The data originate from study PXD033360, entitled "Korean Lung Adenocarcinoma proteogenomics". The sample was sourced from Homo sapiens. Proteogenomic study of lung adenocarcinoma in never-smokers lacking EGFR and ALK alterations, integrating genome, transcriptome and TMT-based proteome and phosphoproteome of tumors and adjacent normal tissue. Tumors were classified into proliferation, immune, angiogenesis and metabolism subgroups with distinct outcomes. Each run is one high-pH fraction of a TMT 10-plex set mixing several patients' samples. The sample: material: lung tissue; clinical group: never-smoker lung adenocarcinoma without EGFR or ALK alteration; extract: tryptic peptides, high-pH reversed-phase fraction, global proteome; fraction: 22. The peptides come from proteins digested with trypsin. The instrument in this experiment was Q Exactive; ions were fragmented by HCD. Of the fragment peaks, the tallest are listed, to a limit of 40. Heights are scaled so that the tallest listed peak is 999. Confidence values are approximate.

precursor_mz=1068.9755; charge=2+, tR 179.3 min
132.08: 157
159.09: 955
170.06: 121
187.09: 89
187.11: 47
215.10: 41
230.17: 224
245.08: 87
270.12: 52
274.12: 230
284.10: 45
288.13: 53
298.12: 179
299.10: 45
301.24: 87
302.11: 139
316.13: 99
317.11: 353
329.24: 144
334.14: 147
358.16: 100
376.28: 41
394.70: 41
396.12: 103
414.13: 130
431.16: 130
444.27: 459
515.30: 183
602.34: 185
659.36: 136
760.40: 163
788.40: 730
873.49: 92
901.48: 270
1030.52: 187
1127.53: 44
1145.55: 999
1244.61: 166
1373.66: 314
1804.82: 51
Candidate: [TMT6plex]-VDASGELEDVEWEDWE (very strong, 99%)
Modifications: a TMT 6/10/11-plex tag on the N-terminus
Chemical formula: C91[13C]4H134N19[15N]O36
Monoisotopic mass: 2135.9374 Da
Error: -0.5 ppm
Explained intensity: 81%
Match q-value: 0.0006
Protein's organism: Homo sapiens
Measured neutral mass: 2135.936 Da
Order not fixed by the main ion series: W12-D14, W15-E16
Annotation: [(1145.55, "b_9"), (159.09, "immonium W"), (788.40, "b_6"), (444.27, "b_2"), (1373.66, "b_11"), (901.48, "b_7"), (274.12, "int DW-28"), (230.17, "cleaved tag"), (1030.52, "b_8"), (602.34, "b_4"), (515.30, "b_3"), (1244.61, "b_10"), (760.40, "a_6"), (334.14, "y_2"), (329.24, "b_1"), (302.11, "int DW"), (659.36, "b_5"), (431.16, "y_3-18"), (358.16, "int LED"), (316.13, "y_2-18"), (873.49, "a_7"), (245.08, "int ED"), (301.24, "a_1"), (187.11, "int DV-28"), (1127.53, "b_9-18"), (215.10, "int DV")]